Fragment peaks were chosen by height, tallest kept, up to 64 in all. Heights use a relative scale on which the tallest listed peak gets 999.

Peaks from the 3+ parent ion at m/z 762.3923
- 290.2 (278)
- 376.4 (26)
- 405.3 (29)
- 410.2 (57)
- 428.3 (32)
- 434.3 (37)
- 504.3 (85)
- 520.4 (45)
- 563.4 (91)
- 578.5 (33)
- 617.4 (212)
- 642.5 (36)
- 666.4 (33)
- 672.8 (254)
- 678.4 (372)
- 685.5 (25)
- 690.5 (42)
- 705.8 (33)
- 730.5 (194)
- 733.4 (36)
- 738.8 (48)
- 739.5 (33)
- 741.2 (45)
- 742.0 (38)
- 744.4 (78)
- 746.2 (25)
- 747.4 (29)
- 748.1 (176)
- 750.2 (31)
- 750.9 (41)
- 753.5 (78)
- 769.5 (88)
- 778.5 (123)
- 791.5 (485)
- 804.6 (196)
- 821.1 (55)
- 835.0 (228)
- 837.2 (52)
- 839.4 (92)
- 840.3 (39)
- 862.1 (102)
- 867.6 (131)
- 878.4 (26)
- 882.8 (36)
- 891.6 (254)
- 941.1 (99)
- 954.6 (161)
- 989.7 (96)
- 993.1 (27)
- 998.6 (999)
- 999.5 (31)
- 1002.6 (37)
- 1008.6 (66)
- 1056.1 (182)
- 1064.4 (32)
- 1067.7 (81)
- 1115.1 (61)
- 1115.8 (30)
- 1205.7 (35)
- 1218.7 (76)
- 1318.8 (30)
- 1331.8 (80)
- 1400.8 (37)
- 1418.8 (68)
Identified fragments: 290.2 = y2 +DR, 405.3 = y3 +D, 504.3 = y4 +V, 617.4 = y5 +I, 730.5 = y6 +L, 867.6 = y7 +H, 434.3 = y7^2, 954.6 = y8 +S, 1067.7 = y9 +L, 642.5 = y11^2 +SE, 748.1 = y13^2 +PN, 804.6 = y14^2 +I, 862.1 = y15^2 +D, 993.1 = y17^2 +FD, 563.4 = b3 +[+229.1629]-AFD, 678.4 = b4 +D, 791.5 = b5 +I, 1002.6 = b7 +PN, 1218.7 = b9 +SE, 1331.8 = b10 +L, 666.4 = b10^2, 1418.8 = b11 +S, 778.5 = b12^2 +H, 835.0 = b13^2 +L, 891.6 = b14^2 +I, 941.1 = b15^2 +V, 998.6 = b16^2 +D, 1056.1 = b17^2 +D, 690.5 = y12-18^2, 1400.8 = b11-18, 769.5 = b12-18^2, 989.7 = b16-18^2
First choice: [+229.1629]-AFDDIPNSELSHLIVDDR, 0.99
Elemental formula: C97[13C]4H158N25[15N]O34 | Theoretical neutral mass: 2284.1538 Da | Precursor error: +0.5 ppm | Explained intensity: 77% | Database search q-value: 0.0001 | Protein match: Carbohydrate sulfotransferase 12 (CHST12, Q9NRB3) | Species: Homo sapiens | Order not fixed by the main ion series: F2-D3, P6-N7, S8-E9

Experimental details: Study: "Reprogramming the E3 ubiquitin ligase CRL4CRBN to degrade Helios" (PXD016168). organism=Homo sapiens. Conditions of this sample: run type: fraction series; strain: Jurkat; material: cells; health: T-cell acute lymphoblastic leukemia cell line; time: 4 hours; tmt channels: vehicle (DMSO) x3, ALV1 1 µM, ALV2 1 µM; fraction: 19. The digest was prepared with trypsin. Which instrument and fragmentation? Orbitrap Fusion Lumos and CID. MS2 resolution: low (0.5 m/z tolerance).